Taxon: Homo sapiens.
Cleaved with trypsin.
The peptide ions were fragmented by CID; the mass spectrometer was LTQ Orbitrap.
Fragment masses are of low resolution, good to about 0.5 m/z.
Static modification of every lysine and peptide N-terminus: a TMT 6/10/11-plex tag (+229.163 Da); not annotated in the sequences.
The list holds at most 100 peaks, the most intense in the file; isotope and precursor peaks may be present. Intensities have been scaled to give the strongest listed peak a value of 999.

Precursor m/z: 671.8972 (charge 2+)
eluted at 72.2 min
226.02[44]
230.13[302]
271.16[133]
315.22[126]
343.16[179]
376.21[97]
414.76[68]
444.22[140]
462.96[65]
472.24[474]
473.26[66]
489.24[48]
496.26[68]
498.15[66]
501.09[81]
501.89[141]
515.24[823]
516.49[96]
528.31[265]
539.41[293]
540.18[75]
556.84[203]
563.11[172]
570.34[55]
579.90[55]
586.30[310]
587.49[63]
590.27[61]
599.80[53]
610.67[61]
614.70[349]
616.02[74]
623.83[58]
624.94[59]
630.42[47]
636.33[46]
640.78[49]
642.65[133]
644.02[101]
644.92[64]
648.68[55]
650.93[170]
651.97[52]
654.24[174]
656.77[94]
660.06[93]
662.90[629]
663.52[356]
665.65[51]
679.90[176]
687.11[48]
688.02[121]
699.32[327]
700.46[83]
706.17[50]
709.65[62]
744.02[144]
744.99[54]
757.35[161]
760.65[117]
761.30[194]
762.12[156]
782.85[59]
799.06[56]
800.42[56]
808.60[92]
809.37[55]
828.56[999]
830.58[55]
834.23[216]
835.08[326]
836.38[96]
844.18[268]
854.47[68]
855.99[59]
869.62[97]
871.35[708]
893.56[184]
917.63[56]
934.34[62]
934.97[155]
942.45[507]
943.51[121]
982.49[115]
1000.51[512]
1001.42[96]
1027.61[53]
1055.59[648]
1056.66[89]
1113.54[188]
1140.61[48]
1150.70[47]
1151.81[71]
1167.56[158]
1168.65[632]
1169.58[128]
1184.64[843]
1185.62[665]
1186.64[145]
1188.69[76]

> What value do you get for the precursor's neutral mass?
In daltons, 1341.780, from (m/z − 1.00728) × 2.

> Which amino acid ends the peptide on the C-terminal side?
Arginine (R)

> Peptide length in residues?
It contains 9 residues.

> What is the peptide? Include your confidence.
LENLENLLR, 99%

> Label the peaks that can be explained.
515.24: y4, 757.35: y6, 871.35: y7, 1000.51: y8, 343.16: b1, 472.24: b2, 586.30: b3, 699.32: b4, 828.56: b5, 942.45: b6, 1055.59: b7, 1168.65: b8, 271.16: y2-NH3, 854.47: y7-NH3, 982.49: y8-H2O, 1150.70: b8-H2O, 315.22: a1, 444.22: a2, 800.42: a5, 1140.61: a8, 662.90: parent-H2O^2+, 473.26: b2 isotope, 587.49: b3 isotope, 700.46: b4 isotope, 943.51: b6 isotope, 1001.42: y8 isotope, 1056.66: b7 isotope, 1169.58: b8 isotope

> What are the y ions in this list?
y4, y6, y7 and y8.